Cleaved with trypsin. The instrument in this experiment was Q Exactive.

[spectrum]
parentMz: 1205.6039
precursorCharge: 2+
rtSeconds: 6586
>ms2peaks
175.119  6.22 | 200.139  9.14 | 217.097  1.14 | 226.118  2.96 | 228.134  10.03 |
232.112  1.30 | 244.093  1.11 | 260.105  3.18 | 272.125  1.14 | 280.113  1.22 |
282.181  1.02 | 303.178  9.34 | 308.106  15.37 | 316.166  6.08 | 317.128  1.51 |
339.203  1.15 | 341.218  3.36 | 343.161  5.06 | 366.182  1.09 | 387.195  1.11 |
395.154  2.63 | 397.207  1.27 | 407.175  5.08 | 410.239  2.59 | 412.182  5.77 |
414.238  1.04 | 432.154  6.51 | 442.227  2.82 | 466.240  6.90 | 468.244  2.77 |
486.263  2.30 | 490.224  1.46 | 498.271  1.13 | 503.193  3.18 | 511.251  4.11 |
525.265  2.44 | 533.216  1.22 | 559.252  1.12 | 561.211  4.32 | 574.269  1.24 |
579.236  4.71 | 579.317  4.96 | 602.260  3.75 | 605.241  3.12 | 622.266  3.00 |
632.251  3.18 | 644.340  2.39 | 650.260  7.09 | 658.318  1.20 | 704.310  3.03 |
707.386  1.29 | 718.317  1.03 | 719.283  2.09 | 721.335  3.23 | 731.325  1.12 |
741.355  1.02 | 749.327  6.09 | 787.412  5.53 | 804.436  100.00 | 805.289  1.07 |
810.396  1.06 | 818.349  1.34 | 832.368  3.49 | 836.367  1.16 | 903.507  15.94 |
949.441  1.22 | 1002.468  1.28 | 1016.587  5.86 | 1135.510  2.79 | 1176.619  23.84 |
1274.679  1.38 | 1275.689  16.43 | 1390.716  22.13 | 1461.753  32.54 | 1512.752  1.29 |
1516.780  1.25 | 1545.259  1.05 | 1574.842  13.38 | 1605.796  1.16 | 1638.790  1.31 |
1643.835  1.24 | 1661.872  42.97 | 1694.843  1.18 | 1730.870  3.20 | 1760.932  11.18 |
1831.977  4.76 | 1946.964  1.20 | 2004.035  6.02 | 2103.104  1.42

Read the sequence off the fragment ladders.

For precursor m/z 1205.6039 and charge 2+: neutral mass 2409.193 Da.

Reading from the C-terminal end, the y series starts at water plus a proton (19.018):
y1 175.119: +156.101 = R
y(n) 303.178: +128.059 = possibly Q, or A + G
y(n) 466.240: +163.062 = Y
y(n) 579.317: +113.077 = L/I
y(n) 707.386: +128.069 = Q
y(n) 804.436: +97.050 = P
y(n) 903.507: +99.071 = V
y(n) 1016.587: +113.080 = L/I
y(n) 1176.619: +160.032 = C(+57.02)
y(n) 1275.689: +99.070 = V
y(n) 1390.716: +115.027 = D
y(n) 1461.753: +71.037 = A
y(n) 1574.842: +113.089 = L/I
y(n) 1661.872: +87.030 = S
y(n) 1760.932: +99.060 = V
y(n) 1831.977: +71.045 = A
y(n) 2004.035: +172.058 = possibly D + G
y(n) 2103.104: +99.069 = V
Beyond the last y ion, up to the whole peptide (MH+): 307.10 = possibly C(+57.02) + F

b series, N-terminal end first, starting from the mass of a proton (1.007):
b2 308.106: +307.099 = possibly C(+57.02) + F
b3 407.175: +99.069 = V
b(n) 650.260: +243.085 = possibly D + Q, or E + N, or G + W
b(n) 749.327: +99.067 = V
b(n) 836.367: +87.040 = S
b(n) 949.441: +113.074 = L/I
b(n) 1135.510: +186.069 = possibly W, or A + D, or E + G

Combined: [307.099]V[172.058]AVSLADVC[Carbamidomethyl]LVPQLY[128.059]R. These steps give only the mass of each gap. Leu and Ile weigh the same, so both are written L.

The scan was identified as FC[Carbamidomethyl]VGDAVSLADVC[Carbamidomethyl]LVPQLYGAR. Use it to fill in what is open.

FC[Carbamidomethyl] accounts for the 307.099 gap (calc. 307.099).
GD accounts for the 172.058 gap (calc. 172.048).
GA accounts for the 128.059 gap (calc. 128.059).
The peptide's calculated mass is 2409.182 Da.

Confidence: 99%
Identified fragments: 175.12 (y1); 303.18 (y3); 466.24 (y4); 579.32 (y5); 707.39 (y6); 804.44 (y7); 903.51 (y8); 1016.59 (y9); 1176.62 (y10); 1275.69 (y11); 1390.72 (y12); 1461.75 (y13); 1574.84 (y14); 1661.87 (y15); 1760.93 (y16); 1831.98 (y17); 2004.04 (y19); 2103.10 (y20); 308.11 (b2); 407.18 (b3); 650.26 (b6); 749.33 (b7); 836.37 (b8); 949.44 (b9); 1135.51 (b11); 787.41 (y7-NH3); 561.21 (b5-H2O); 632.25 (b6-H2O); 731.33 (b7-H2O); 818.35 (b8-H2O); 1002.47 (b10-H2O); 280.11 (a2); 622.27 (a6); 721.34 (a7); 226.12 (internal-PQ); 232.11 (internal-C[Carbamidomethyl]V-CO); 244.09 (internal-GDA); 260.11 (internal-C[Carbamidomethyl]V); 272.13 (internal-VGD); 317.13 (internal-C[Carbamidomethyl]VG); 339.20 (internal-PQL); 343.16 (internal-VGDA); 432.15 (internal-C[Carbamidomethyl]VGD)